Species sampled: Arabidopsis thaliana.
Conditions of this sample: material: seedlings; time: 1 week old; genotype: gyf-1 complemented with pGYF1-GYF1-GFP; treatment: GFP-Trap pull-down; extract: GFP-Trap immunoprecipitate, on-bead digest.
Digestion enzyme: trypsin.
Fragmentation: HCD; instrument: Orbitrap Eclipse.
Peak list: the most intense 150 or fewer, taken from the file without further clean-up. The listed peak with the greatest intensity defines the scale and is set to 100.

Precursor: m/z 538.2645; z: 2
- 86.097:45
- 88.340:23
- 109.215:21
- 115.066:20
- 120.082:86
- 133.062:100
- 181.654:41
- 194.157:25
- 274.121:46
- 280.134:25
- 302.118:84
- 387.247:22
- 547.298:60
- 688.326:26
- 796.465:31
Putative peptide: DWLNPGLFN
Reliability: firm, 99%
Also possible: none close
Modifications: none | Calculated monoisotopic mass: 1074.5134 Da | Precursor error: +0.9 ppm | Matched intensity: 68% | Backbone bonds with an ion: 4 of 8 | Stretches of unproven order: D1-W2, L3-N4, P5-L7
Peaks accounted for:
133.062: y1
280.134: y2
547.298: y5
302.118: b2
274.121: a2
86.097: imm. L/I
120.082: imm. F